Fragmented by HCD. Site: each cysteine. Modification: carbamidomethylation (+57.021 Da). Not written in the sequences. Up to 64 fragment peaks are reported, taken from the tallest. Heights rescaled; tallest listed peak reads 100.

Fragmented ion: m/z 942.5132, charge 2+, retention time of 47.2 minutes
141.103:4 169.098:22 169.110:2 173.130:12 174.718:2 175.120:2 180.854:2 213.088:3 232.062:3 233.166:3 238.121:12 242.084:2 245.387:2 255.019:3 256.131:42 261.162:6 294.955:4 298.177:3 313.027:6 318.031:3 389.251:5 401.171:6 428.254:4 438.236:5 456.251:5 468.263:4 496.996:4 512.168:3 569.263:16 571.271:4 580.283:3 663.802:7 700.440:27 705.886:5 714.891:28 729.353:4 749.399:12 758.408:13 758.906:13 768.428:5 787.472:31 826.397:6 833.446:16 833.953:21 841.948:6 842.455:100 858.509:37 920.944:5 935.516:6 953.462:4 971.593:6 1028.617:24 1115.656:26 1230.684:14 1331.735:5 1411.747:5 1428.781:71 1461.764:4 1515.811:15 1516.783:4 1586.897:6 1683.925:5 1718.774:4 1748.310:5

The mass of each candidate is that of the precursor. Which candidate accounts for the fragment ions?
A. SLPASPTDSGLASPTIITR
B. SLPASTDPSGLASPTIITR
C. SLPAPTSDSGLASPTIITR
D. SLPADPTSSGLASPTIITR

A = SLPASPTDSGLASPTIITR. Matched b and y ions by option: 17 for A, 15 for B, 13 for C and 12 for D.

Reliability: firm
Fragment ions: 175.12 y1, 389.25 y3, 700.44 y6, 787.47 y7, 858.51 y8, 971.59 y9, 1028.62 y10, 1115.66 y11, 1230.68 y12, 1331.74 y13, 1428.78 y14, 714.89 y14^2, 1515.81 y15, 758.41 y15^2, 842.46 y17^2, 298.18 b3, 456.25 b5, 1411.75 y14-17, 705.89 y14-18^2, 749.40 y15-18^2, 833.45 y17-18^2, 438.24 b5-18, 173.13 a2, 428.25 a5, 141.10 internal-PA-28, 169.10 internal-PA, 238.12 internal-PAS-18, 256.13 internal-PAS, 401.17 internal-SPTD, 569.26 internal-PASPTD, 758.91 y15^2 M+1, 833.95 y17-18^2 M+1